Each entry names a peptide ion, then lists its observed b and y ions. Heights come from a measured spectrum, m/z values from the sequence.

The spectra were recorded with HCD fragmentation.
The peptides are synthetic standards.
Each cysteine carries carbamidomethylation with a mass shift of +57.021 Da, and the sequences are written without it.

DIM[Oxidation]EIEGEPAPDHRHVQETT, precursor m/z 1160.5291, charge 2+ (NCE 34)
221.113	38	y2
229.118	454	b2
376.154	794	b3
478.214	51	y4
505.196	603	b4
577.283	50	y5
610.294	116	y10++
618.280	50	b5
694.339	133	y12++
714.342	183	y6
787.371	73	y14++
870.443	167	y7
1007.502	999	y8
1122.529	39	y9

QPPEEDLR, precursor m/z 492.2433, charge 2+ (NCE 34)
175.119	115	y1
226.119	7	b2
288.203	774	y2
379.688	205	y6++
403.230	89	y3
428.214	35	y7++
532.273	154	y4
661.315	182	y5
758.368	999	y6
855.421	8	y7

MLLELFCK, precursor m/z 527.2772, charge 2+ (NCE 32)
147.113	52	y1
245.132	528	b2
307.143	415	y2
358.216	62	b3
405.215	17	y6++
454.212	305	y3
461.757	10	y7++
487.258	27	b4
567.296	352	y4
600.343	5	b5
696.339	435	y5
809.423	999	y6
922.507	250	y7

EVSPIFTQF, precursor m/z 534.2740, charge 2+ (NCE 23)
166.086	999	y1
229.118	940	b2
294.145	195	y2
316.150	88	b3
395.193	275	y3
526.287	427	b5
542.261	152	y4
655.345	176	y5
673.356	408	b6
752.398	242	y6
774.403	159	b7
902.462	315	b8

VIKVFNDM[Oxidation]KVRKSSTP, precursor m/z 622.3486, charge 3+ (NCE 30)
116.071	465	y1
213.160	211	b2
440.323	139	b4
525.292	156	y9++
546.299	64	b9++
713.361	493	y12++
762.896	515	y13++
816.461	74	b7
826.943	999	y14++
875.488	255	b15++
883.485	75	y15++

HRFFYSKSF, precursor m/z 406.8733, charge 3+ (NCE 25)
166.086	999	y1
221.121	5	b3++
253.118	29	y2
294.167	9	b2
294.656	15	b4++
376.187	24	b5++
419.703	18	b6++
468.245	15	y4
483.751	85	b7++
527.267	83	b8++
541.277	14	y8++
588.304	16	b4
631.309	22	y5
751.367	26	b5
838.399	30	b6

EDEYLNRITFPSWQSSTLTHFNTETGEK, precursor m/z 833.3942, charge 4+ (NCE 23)
147.113	34	y1
245.077	90	b2
276.155	14	y2
333.177	15	y3
374.119	95	b3
434.225	42	y4
460.709	56	b7++
517.251	14	b8++
531.746	33	y9++
537.183	31	b4
563.267	37	y5
567.775	87	b9++
582.270	23	y10++
622.627	46	y16+++
638.812	31	y11++
641.309	47	b10++
650.267	19	b5
664.315	17	y6
683.989	999	y18+++
689.336	38	y12++
689.836	43	b11++
732.852	124	y13++
733.011	210	y19+++
733.352	300	b12++
776.368	368	y14++
778.358	41	y7
826.391	16	b13++
840.397	294	y15++
856.422	49	y22+++
894.437	201	y23+++
920.411	33	b7
925.426	75	y8
932.131	175	y24+++
933.437	242	y16++
933.936	252	b15++
976.953	212	y17++
977.453	226	b16++
986.486	153	y25+++
1025.479	912	y18++
1029.500	105	y26+++
1033.495	40	b8
1062.485	40	y9
1067.842	14	y27+++
1099.013	147	y19++
1134.543	136	b9
1149.537	66	y20++
1163.533	31	y10
1276.617	24	y11
1281.611	247	b10
1377.664	14	y12
1378.664	11	b11
1464.697	17	y13
1465.696	24	b12

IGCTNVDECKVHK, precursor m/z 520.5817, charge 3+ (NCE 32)
147.113	113	y1
171.113	176	b2
284.172	238	y2
331.143	66	b3
336.187	14	y5++
383.240	100	y3
400.708	17	y6++
458.221	57	y7++
507.755	75	y8++
511.335	48	y4
546.234	26	b5
564.777	156	y9++
615.301	335	y10++
645.302	6	b6
671.366	113	y5
695.316	268	y11++
707.316	9	b12++
723.827	999	y12++
760.329	11	b7
800.408	161	y6
915.435	457	y7
1014.504	154	y8
1128.547	138	y9
1229.594	109	y10

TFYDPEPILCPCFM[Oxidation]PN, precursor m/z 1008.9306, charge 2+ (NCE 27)
230.114	999	y2
249.123	174	b2
377.149	99	y3
527.214	149	b4
753.309	170	b6
781.301	442	y6
941.331	233	y7
963.446	171	b8
1076.530	215	b9
1236.561	183	b10
1264.552	136	y10
1787.748	122	b14

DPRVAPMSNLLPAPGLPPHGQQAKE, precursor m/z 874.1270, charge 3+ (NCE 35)
148.060	179	y1
276.155	157	y2
318.677	257	b6++
347.193	48	y3
369.188	25	b3
384.197	55	b7++
399.199	62	y7++
427.713	124	b8++
447.725	57	y8++
468.257	24	b4
475.251	48	y4
484.735	136	b9++
496.251	371	y9++
539.294	192	b5
541.277	215	b10++
597.819	37	b11++
603.310	23	y5
629.831	506	y12++
660.331	155	y6
713.875	84	y14++
767.387	160	b7
770.418	26	y15++
797.390	213	y7
854.419	288	b8
894.443	200	y8
968.462	473	b9
991.496	999	y9
1081.546	222	b10
1161.601	58	y11
1194.630	150	b11
1258.654	361	y12
1329.691	38	y13
1426.744	185	y14

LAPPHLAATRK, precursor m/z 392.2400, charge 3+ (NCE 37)
147.113	725	y1
185.128	389	b2
398.743	447	y7++
447.269	320	y8++
475.299	194	y4
495.796	216	y9++
531.314	429	y10++
546.336	692	y5
659.420	999	y6
796.479	372	y7
893.532	483	y8

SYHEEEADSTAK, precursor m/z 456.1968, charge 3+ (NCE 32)
147.113	369	y1
203.618	53	y4++
218.150	602	y2
319.198	376	y3
323.627	49	b5++
388.162	380	b3
406.230	717	y4
517.204	304	b4
521.257	999	y5
558.744	107	y10++
592.294	509	y6
640.276	54	y11++
646.247	588	b5
721.336	97	y7
775.289	495	b6
846.326	102	b7
961.353	55	b8
979.421	42	y9

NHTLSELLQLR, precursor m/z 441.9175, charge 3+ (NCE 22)
175.119	55	y1
208.634	30	y3++
233.624	2	b4++
252.109	56	b2
265.176	206	y4++
277.140	16	b5++
288.203	196	y2
321.719	116	y5++
341.661	37	b6++
353.157	38	b3
386.240	6	y6++
398.203	104	b7++
416.262	999	y3
429.756	6	y7++
454.745	35	b8++
466.241	134	b4
486.298	2	y8++
518.775	5	b9++
529.346	942	y4
553.273	95	b5
575.317	3	b10++
642.430	234	y5
682.315	650	b6
771.472	28	y6
795.400	426	b7
858.504	5	y7
908.484	24	b8
1036.542	5	b9

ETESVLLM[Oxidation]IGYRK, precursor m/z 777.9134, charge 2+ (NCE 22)
147.113	124	y1
303.214	176	y2
360.140	135	b3
447.172	200	b4
466.277	143	y3
505.297	153	y8++
523.299	456	y4
546.241	231	b5
598.347	425	y10++
636.383	276	y5
659.325	276	b6
662.868	370	y11++
704.861	234	b12++
772.409	285	b7
783.418	655	y6
896.502	746	y7
919.444	203	b8
1009.586	999	y8
1108.655	175	y9
1195.687	152	y10
1324.729	104	y11